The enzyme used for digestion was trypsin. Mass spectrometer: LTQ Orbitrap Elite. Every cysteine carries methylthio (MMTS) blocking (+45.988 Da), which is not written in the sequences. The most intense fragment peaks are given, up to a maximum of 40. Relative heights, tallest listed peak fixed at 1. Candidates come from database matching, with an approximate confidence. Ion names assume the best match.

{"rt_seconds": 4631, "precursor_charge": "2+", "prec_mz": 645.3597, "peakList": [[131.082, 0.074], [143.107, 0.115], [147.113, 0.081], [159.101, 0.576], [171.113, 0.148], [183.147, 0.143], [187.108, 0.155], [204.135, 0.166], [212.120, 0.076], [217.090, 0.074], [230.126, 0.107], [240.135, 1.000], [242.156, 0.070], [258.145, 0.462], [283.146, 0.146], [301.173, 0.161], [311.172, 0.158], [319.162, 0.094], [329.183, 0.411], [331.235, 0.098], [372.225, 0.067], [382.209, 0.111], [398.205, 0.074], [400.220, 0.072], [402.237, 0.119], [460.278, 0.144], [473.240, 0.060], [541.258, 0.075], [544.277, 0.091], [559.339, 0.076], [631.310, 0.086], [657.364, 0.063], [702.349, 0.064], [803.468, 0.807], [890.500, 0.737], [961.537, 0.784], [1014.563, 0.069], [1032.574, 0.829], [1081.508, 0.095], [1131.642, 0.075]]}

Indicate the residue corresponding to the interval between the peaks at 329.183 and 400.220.
A residue mass of 71.037, that of alanine (A), matches the observed gap of 71.037.

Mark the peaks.
y1 147.113
y3 331.235
y4 460.278
y7 803.468
y7++ 402.237
y8 890.500
y9 961.537
y10 1032.574
y11 1131.642
b3 258.145
b4 329.183
b5 400.220
y10-H2O 1014.563
b3-H2O 240.135
b4-H2O 311.172
b5-H2O 382.209
a2 131.082
a5 372.225
internal-VA 171.113
internal-SV 187.108
internal-PFVE 473.240
internal-PFVEA 544.277
internal-PFVEAL 657.364

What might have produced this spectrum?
{"ASVAASPFVEALK": "very strong"}

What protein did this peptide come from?
Histidine kinase/HSP90-like ATPase domain-containing protein (POCTA_138.1.T0600092, A0A8S1VQE0, Paramecium octaurelia), residues 476 to 488; the same sequence is also encoded elsewhere (other genes: 7).

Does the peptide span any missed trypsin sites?
The peptide contains none.

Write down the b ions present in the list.
b3, b4 and b5.

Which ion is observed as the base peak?
That peak, m/z 240.135, is b3-H2O: the first 3 residues (ASV), charge 1+ after loss of water.